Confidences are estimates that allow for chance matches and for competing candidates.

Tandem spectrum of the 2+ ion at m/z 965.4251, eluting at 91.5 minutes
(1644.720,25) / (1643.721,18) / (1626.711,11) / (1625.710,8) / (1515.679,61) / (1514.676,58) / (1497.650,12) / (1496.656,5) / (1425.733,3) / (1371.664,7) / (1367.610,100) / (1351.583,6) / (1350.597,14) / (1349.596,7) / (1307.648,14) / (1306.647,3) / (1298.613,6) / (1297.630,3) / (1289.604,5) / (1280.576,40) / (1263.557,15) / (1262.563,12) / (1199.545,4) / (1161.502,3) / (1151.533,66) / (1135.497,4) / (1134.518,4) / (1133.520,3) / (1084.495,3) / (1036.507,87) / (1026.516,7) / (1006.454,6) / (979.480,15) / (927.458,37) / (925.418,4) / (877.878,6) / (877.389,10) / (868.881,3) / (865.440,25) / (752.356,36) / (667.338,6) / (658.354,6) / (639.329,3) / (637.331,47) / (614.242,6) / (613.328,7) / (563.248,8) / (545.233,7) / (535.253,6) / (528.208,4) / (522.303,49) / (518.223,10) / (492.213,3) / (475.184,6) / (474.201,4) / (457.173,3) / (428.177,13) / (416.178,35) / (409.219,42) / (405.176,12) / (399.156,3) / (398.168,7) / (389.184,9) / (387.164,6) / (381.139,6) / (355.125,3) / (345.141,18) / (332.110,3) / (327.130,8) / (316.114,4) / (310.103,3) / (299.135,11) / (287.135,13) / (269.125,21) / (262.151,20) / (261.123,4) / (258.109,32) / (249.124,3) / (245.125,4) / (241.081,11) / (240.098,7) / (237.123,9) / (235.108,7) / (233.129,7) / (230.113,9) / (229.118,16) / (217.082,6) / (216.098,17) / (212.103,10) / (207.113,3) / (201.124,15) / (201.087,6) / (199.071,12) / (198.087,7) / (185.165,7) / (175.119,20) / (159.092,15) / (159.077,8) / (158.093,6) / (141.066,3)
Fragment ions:
175.119	y1 +R
262.151	y2 +S
409.219	y3 +F
522.303	y4 +I
637.331	y5 +D
752.356	y6 +D
865.440	y7 +L
979.480	y8 +N
1036.507	y9 +G
1151.533	y10 +D
1280.576	y11 +E
1367.610	y12 +S
1514.676	y13 +F
1643.721	y14 +E
159.077	b2 +AS
287.135	b3 +Q
416.178	b4 +E
563.248	b5 +F
158.093	y1-NH3
245.125	y2-NH3
1133.520	y10-H2O
1262.563	y11-H2O
1263.557	y11-NH3
1349.596	y12-H2O
1496.656	y13-H2O
1497.650	y13-NH3
1625.710	y14-H2O
877.389	y15-H2O^2
877.878	y15-NH3^2
141.066	b2-H2O
269.125	b3-H2O
398.168	b4-H2O
545.233	b5-H2O
535.253	a5
198.087	int(SQ-H2O)
199.071	int(SE-H2O)
201.124	int(LD-CO)
207.113	int(FS-CO)
216.098	int(SQ)
217.082	int(SE)
229.118	int(LD)
230.113	int(QE-CO)
235.108	int(FS)
240.098	int(QE-H2O)
258.109	int(QE)
327.130	int(SQE-H2O)
332.110	int(SED)
345.141	int(SQE)
387.164	int(QEF-H2O)
405.176	int(QEF)
492.213	int(SQEF)
1134.518	y10-H2O 13C
1515.679	y13 13C
1626.711	y14-H2O 13C
1644.720	y14 13C
Assignment: ASQEFSEDGNLDDIFSR
Confidence: very high, 99%
Modified residues: none; Elemental formula: C81H120N22O33; Bonds covered: 15 of 16; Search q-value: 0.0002; Observed mass: 1928.836 Da

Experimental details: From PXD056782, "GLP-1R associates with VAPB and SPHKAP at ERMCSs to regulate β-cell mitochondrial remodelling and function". Sample source (organism): Rattus norvegicus. Enzymatic digestion was performed using trypsin. MS instrument: Q Exactive | fragmentation: HCD.